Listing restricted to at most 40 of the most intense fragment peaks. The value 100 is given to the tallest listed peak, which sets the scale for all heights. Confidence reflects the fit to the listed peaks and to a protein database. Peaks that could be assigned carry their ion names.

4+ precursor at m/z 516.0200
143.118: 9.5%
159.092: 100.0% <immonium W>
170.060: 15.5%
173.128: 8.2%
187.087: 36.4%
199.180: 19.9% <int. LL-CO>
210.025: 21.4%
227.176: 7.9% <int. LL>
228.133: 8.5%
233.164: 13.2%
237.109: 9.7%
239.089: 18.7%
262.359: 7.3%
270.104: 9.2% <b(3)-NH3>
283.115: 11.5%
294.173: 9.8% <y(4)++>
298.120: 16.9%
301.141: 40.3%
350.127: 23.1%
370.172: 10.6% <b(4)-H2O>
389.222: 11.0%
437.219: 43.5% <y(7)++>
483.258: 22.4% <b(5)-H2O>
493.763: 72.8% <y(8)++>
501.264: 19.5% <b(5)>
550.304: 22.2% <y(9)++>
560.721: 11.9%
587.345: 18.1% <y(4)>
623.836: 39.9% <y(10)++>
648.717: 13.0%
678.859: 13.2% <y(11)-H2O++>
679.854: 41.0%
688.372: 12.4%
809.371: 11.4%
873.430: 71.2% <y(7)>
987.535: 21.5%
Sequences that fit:
1. QASTIWQFLLGNDFHRK	90%
Modifications: none
Calculated monoisotopic mass: 2060.0592 Da
Bonds covered: 6 of 16
Organism: Caenorhabditis elegans

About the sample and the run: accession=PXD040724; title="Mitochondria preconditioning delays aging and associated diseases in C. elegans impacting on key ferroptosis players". The sample material stems from Caenorhabditis elegans. Conditions of this sample: material: whole worms; extract: tryptic digest of worm lysate. Proteins were proteolysed with trypsin. These spectra were measured on Q Exactive.